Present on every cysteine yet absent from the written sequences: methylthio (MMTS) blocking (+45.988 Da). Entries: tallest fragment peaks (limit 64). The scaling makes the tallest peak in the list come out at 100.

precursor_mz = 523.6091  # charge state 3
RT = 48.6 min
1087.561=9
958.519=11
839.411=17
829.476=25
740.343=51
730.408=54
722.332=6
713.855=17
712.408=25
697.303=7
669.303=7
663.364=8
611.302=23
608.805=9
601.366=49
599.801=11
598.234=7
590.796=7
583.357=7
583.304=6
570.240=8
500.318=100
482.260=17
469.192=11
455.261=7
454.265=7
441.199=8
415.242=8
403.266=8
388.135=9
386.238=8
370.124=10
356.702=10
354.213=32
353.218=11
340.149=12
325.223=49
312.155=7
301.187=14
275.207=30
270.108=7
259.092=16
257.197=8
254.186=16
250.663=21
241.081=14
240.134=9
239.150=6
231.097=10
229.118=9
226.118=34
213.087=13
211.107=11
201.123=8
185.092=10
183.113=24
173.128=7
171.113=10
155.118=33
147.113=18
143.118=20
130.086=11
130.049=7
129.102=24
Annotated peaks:
y1 +K: 147.113
y2 +K: 275.207
y3 +Q: 403.266
y4 +P: 500.318
y4(2+): 250.663
y5 +T: 601.366
y5(2+): 301.187
y6 +E: 730.408
y7 +V: 829.476
y7(2+): 415.242
y8 +E: 958.519
y9 +E: 1087.561
y10(2+) +E: 608.805
b2 +AV: 171.113
b3 +S[Dehydrated]: 240.134
b4 +I: 353.218
b5 +E: 482.260
b6 +E: 611.302
b7 +E: 740.343
b8 +V: 839.411
y1-18: 129.102
y1-17: 130.086
y2-18: 257.197
y3-17: 386.238
y5-18: 583.357
y6-18(2+): 356.702
y10-18(2+): 599.801
b7-18: 722.332
a2: 143.118
a4: 325.223
a5: 454.265
a6: 583.304
int(S[Dehydrated]I-28): 155.118
int(S[Dehydrated]I): 183.113
int(EV-28): 201.123
int(EV-18): 211.107
int(ET-18): 213.087
int(PQ): 226.118
int(EV): 229.118
int(ET): 231.097
int(EE-18): 241.081
int(EE): 259.092
int(S[Dehydrated]IE): 312.155
int(PQK): 354.213
int(EEE-18): 370.124
int(EEE): 388.135
int(S[Dehydrated]IEE): 441.199
int(TPQK): 455.261
Best hit: AVS[Dehydrated]IEEEVETPQKK - 45%; AVSIE[Dehydrated]EEVETPQKK - 40%; none of these - 15%
The site of the modification is ambiguous.
Precursor neutral mass: 1567.805 Da

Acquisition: The analysed material came from Marchantia polymorpha. Proteins were proteolysed with trypsin. The peptide ions were fragmented by HCD; the mass spectrometer was Orbitrap Exploris 480.